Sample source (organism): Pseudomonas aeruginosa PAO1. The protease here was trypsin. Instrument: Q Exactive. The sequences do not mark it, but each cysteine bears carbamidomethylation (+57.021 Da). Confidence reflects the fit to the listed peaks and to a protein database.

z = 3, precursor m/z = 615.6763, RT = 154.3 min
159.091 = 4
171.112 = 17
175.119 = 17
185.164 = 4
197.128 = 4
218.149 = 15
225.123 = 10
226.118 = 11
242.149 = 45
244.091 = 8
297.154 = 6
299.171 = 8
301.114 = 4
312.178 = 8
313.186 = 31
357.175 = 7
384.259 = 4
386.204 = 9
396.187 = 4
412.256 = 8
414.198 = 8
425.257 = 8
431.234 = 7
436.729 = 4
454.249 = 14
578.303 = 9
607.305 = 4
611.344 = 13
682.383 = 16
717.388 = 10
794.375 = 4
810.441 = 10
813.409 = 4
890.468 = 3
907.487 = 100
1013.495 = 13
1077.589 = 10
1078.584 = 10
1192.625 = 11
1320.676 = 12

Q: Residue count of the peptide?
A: 17 amino acid residues.

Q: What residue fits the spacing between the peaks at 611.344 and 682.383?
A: Difference 71.039, in line with alanine (A) (residue mass 71.037).

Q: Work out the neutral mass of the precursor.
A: First m/z − 1.00728, then × 3: 1844.007 Da.

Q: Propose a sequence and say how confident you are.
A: LQAVLGADGLPQAWLHR
Probability correct: 99%

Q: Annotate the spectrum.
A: W immonium 159.091, int(AV) 171.112, y1+ 175.119, b2-NH3+ 225.123, int(PQ) 226.118, b2+ 242.149, int(GAD) 244.091, int(PQA) 297.154, int(QAV) 299.171, int(GADG) 301.114, y2+ 312.178, b3+ 313.186, int(LGAD) 357.175, a4+ 384.259, b4+ 412.256, y3+ 425.257, y7++ 454.249, y4+ 611.344, y5+ 682.383, y13++ 717.388, y6+ 810.441, y7-NH3+ 890.468, y7+ 907.487, y9+ 1077.589, y9+ M+1 1078.584, y10+ 1192.625, y12+ 1320.676